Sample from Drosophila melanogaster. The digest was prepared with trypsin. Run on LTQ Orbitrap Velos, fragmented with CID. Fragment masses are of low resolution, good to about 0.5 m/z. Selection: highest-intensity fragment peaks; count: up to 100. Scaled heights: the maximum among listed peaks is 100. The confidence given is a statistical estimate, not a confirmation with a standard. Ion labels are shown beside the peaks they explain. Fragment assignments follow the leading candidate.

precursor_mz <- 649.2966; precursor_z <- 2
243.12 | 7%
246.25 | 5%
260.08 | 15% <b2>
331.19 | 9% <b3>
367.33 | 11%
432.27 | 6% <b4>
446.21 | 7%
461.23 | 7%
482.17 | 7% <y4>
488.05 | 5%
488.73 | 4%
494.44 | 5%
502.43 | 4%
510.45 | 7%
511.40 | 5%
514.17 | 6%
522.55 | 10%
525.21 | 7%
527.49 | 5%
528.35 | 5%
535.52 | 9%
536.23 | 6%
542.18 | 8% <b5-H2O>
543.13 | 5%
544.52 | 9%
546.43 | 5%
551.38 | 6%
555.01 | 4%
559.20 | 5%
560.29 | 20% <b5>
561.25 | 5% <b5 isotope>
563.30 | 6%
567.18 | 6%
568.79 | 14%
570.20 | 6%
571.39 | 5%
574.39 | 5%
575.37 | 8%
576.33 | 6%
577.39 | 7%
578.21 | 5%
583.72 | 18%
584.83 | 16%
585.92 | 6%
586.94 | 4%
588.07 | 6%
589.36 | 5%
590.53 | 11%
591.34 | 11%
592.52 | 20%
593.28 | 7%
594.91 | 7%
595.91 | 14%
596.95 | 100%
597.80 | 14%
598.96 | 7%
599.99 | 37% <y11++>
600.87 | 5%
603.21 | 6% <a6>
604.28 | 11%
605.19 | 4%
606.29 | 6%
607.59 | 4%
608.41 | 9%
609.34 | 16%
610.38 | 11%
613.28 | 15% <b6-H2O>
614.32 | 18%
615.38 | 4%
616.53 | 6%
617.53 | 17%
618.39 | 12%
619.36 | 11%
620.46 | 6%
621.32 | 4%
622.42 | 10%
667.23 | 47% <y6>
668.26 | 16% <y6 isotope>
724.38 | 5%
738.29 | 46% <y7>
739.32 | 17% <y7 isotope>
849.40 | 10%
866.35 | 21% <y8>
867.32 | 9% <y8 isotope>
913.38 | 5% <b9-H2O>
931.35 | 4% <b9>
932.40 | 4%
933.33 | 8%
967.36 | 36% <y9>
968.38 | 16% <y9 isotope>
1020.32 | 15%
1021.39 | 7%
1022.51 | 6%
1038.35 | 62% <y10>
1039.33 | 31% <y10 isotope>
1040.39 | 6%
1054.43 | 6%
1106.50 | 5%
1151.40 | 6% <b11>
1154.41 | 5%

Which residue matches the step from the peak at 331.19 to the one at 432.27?
The interval measures 101.08 and matches threonine (T), residue mass 101.05.

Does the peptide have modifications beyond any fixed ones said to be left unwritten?
Yes; carbamidomethylation on C2.

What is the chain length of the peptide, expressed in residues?
12 amino acid residues.

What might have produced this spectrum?
VC(cam)ATQAGQDGYK (secure)

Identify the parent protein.
Uncharacterized protein (Dmel\CG3984, Q9VFD0), residues 412 to 423.

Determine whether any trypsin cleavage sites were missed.
Missed sites: 0.

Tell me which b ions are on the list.
b2, b3, b4, b5, b9 and b11.